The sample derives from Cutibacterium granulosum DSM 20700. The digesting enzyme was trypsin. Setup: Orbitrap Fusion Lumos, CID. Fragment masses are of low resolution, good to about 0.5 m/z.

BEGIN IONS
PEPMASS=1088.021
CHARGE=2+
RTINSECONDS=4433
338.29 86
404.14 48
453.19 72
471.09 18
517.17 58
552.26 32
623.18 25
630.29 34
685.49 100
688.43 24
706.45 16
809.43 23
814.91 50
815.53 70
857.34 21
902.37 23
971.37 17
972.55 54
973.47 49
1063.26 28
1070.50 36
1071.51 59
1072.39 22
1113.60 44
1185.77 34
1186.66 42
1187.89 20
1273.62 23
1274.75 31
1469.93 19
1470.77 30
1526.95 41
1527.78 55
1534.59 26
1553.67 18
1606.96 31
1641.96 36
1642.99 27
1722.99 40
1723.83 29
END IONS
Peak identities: 338.29 -> y(2) | 453.19 -> y(3) | 552.26 -> y(4) | 623.18 -> y(5) | 809.43 -> y(7) | 972.55 -> y(8) | 1186.66 -> y(10) | 1273.62 -> y(11) | 1469.93 -> y(13) | 1526.95 -> y(14) | 1641.96 -> y(15) | 857.34 -> y(16)++ | 706.45 -> b(7) | 902.37 -> b(9) | 1722.99 -> b(17) | 688.43 -> b(7)-H2O | 971.37 -> b(10)-H2O | 1185.77 -> b(12)-H2O | 1642.99 -> y(15) isotope | 1723.83 -> b(17) isotope
Sequence: DFTVADGPVSTIYDAAVN(deam)YR - 98%
Mods: deamidation on N18
Calculated monoisotopic mass: 2174.0168 Da
Source protein: Aconitate hydratase (acnA, U1GJL3)
Position in protein: 735-754
Taxon: Cutibacterium granulosum
Order not fixed by the main ion series: D1-V4, P8-V9, T11-I12, D14-A15, Y19-R20